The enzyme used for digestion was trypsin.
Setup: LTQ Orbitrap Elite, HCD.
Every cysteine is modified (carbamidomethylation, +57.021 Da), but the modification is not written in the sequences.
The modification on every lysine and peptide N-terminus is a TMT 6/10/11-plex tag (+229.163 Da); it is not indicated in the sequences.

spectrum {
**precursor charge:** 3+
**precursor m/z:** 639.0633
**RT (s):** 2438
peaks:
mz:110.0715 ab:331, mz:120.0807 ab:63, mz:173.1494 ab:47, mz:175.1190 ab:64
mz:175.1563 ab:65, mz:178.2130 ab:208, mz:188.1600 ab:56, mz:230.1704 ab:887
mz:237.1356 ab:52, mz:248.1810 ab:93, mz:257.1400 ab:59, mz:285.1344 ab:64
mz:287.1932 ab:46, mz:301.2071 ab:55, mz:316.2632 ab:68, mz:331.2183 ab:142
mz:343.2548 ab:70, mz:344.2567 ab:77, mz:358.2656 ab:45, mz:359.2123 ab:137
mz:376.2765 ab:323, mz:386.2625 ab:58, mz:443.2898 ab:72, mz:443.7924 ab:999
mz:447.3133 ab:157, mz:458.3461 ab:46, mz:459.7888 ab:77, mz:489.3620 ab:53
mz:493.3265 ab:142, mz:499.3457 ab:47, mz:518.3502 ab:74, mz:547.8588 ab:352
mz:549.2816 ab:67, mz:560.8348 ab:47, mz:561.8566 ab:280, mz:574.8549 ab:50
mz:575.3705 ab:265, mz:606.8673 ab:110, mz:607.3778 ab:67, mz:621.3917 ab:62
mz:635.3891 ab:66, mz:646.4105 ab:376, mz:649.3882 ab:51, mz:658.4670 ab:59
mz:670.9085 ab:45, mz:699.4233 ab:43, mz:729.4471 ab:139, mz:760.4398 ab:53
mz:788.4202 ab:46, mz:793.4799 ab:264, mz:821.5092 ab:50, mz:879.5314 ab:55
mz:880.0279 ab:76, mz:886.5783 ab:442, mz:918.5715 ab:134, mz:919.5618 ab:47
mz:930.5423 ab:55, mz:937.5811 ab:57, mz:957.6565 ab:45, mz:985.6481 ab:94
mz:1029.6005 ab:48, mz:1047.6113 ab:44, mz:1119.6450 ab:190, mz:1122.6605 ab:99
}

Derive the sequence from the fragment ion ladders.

The neutral mass calculated from the precursor m/z 639.0633 and charge 3+ is 1914.168 Da.

Beginning at water plus a proton (19.018), read the y ions from the C-terminus:
y1 376.2765: +357.2587 = K(+229.16)
y2 447.3133: +71.0368 = A
y3 518.3502: +71.0369 = A
y4 575.3705: +57.0203 = G
y5 646.4105: +71.0400 = A
y6 793.4799: +147.0694 = F
y7 930.5423: +137.0624 = H
y8 1029.6005: +99.0582 = V
Last y -> MH+ (whole peptide): 885.57 = unidentified residues

b ions, from the N-terminus, starting at a proton (1.007):
b1 301.2071: +300.1998 = A with the terminal +229.16
b2 658.4670: +357.2599 = K(+229.16)
b4 886.5783: +228.1113 = a gap (could be D + L/I, or E + V, or M + P, in either order)
b5 985.6481: +99.0698 = V

Result: AK<228.1113>VHFAGAAK, incomplete where a mass is shown.

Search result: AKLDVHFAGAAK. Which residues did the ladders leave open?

228.1113: LD, 228.111 by calculation
Calculated mass 1914.166 Da; observed 1914.168 Da.

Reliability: 99%
Peak assignments:
  443.7924 b4²⁺
  230.1704 cleaved tag
  886.5783 b4
  646.4105 y5
  110.0715 H immonium
  376.2765 y1
  561.8566 b6²⁺
  575.3705 y4
  793.4799 y6
  447.3133 y2
  493.3265 b5²⁺
  985.6481 b5
  518.3502 y3
  635.3891 b7²⁺
  285.1344 int(HF)
  120.0807 F immonium
  257.1400 int(HF-CO)
  658.4670 b2
  301.2071 b1
  930.5423 y7
  237.1356 int(VH)
  1029.6005 y8
  358.2656 y1-H2O
  957.6565 a5
  670.9085 b8²⁺
  699.4233 b9²⁺